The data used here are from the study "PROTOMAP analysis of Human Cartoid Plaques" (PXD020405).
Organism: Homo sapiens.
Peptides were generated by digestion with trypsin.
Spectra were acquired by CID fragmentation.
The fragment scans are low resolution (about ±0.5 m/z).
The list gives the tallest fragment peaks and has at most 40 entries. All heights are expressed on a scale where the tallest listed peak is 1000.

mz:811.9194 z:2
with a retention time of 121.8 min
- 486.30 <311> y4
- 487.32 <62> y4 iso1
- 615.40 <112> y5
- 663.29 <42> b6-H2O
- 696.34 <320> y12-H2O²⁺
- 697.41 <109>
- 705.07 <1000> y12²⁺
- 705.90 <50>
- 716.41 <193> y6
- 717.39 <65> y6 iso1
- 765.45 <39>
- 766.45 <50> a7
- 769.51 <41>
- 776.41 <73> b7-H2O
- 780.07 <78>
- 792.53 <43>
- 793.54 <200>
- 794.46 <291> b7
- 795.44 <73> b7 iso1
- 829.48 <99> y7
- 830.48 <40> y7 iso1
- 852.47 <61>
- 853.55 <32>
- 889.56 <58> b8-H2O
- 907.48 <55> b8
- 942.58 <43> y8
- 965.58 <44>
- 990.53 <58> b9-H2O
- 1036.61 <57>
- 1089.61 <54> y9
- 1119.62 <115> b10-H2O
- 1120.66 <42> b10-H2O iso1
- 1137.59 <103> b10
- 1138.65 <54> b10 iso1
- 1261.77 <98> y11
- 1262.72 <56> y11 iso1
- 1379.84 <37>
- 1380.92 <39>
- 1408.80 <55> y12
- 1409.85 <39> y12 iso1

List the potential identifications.
  TIFGDM(ox)LLTEPLEK	0.99

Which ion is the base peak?
m/z 705.07 is assigned as y12²⁺, that is, the last 12 residues (FGDMLLTEPLEK), charge 2+.

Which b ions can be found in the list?
b7, b8 and b10.

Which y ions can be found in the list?
y4, y5, y6, y7, y8, y9, y11 and y12.